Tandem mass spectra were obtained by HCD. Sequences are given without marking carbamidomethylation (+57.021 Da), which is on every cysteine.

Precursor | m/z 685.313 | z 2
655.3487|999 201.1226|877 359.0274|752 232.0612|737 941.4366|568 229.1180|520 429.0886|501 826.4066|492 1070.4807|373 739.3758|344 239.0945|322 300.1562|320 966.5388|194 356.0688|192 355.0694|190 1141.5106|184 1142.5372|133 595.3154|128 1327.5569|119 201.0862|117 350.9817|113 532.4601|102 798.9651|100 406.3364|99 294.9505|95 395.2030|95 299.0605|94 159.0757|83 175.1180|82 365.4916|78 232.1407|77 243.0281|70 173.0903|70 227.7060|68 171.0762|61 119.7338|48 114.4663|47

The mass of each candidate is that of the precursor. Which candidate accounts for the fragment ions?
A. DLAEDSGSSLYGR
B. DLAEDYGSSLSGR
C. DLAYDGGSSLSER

A; DLAEDSGSSLYGR. Counting the matched b and y ions gives 11 for A, 8 for B and 5 for C.

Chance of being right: 0.99
Identified fragments: {"int(AE-CO)": 173.0903, "y1": 175.1180, "int(AE)": 201.0862, "a2": 201.1226, "b2": 229.1180, "y2": 232.1407, "b3": 300.1562, "y3": 395.2030, "y5": 595.3154, "y7": 739.3758, "y8": 826.4066, "y9": 941.4366, "y10": 1070.4807, "y11": 1141.5106}